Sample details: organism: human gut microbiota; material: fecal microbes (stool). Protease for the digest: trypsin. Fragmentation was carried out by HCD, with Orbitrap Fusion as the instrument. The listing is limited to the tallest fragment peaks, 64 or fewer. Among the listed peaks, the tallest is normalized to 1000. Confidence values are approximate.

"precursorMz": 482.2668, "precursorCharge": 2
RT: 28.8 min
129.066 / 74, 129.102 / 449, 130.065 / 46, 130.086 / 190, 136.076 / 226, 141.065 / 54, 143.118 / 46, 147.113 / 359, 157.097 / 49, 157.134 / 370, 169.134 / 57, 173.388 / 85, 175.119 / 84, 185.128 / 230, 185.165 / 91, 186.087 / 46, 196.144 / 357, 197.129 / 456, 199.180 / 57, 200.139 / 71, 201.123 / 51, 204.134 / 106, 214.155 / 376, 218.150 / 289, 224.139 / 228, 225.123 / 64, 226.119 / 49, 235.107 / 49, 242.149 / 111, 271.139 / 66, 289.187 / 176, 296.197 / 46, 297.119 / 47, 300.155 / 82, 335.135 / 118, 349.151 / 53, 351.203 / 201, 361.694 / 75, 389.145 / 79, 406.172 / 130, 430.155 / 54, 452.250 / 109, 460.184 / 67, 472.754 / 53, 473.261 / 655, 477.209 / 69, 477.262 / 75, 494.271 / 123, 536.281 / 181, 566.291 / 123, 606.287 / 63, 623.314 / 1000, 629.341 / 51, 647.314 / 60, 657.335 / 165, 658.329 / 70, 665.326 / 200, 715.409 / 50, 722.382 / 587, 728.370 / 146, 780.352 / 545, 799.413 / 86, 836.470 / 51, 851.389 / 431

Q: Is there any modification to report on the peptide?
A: None.

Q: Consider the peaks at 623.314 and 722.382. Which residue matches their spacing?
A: Here the gap is 99.068, a match for valine (V) with its residue mass of 99.068.

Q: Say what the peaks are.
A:
147.113 → y1
218.150 → y2
289.187 → y3
452.250 → y4
566.291 → y5
623.314 → y6
722.382 → y7
361.694 → y7^2
242.149 → b2
129.102 → y1-H2O
130.086 → y1-NH3
200.139 → y2-H2O
201.123 → y2-NH3
606.287 → y6-NH3
224.139 → b2-H2O
225.123 → b2-NH3
494.271 → b5-H2O
657.335 → b6-H2O
728.370 → b7-H2O
799.413 → b8-H2O
214.155 → a2
473.261 → prec-H2O^2
157.097 → int VG
235.107 → int YA
271.139 → int VGN
335.135 → int GNY
349.151 → int NYA
406.172 → int GNYA
136.076 → imm(Y)

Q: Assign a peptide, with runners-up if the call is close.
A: QLVGNYAAK
Conf.: 0.99
Alternative assignments: none